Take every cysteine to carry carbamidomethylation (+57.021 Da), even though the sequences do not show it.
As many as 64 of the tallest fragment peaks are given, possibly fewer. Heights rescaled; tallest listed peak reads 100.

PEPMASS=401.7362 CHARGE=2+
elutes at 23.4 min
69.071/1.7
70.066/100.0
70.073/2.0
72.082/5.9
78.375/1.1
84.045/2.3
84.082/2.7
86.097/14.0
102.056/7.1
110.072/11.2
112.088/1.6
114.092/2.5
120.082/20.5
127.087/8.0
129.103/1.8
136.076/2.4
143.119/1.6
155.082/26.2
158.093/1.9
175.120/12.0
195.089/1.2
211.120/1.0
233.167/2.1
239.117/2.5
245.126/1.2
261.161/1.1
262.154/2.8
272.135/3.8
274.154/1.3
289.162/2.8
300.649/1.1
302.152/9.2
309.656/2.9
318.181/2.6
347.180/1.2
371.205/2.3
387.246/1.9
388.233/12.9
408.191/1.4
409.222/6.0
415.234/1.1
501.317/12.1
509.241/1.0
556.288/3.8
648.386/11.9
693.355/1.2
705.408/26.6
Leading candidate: PGFIVNR
Posterior probability: 0.99
Alternatives: nothing close
PTMs: none
Molecular formula: C37H59N11O9
Intensity explained: 81%
Bonds covered: 6 of 6
Precursor neutral mass: 801.458 Da
Specificity: one end was not made by the enzyme
Residues whose order the peaks leave open: none
Peak identities: 175.120 [y1], 289.162 [y2], 388.233 [y3], 501.317 [y4], 648.386 [y5], 705.408 [y6], 155.082 [b2], 302.152 [b3], 415.234 [b4], 158.093 [y1-NH3], 272.135 [y2-NH3], 371.205 [y3-NH3], 127.087 [a2], 274.154 [a3], 233.167 [internal-FI-CO], 261.161 [internal-FI], 318.181 [internal-GFI], 70.066 [imm P], 72.082 [imm V], 86.097 [imm L/I], 112.088 [imm R-NH3], 120.082 [imm F]

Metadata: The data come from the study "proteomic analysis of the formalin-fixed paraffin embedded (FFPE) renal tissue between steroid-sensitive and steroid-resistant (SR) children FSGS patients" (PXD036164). The sample was obtained from Homo sapiens. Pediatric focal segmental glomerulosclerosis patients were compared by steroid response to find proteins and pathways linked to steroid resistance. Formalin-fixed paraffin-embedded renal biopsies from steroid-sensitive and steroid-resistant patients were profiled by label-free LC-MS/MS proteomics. Enzymatic digestion was performed using trypsin. MS/MS on Q Exactive HF, fragmentation by HCD.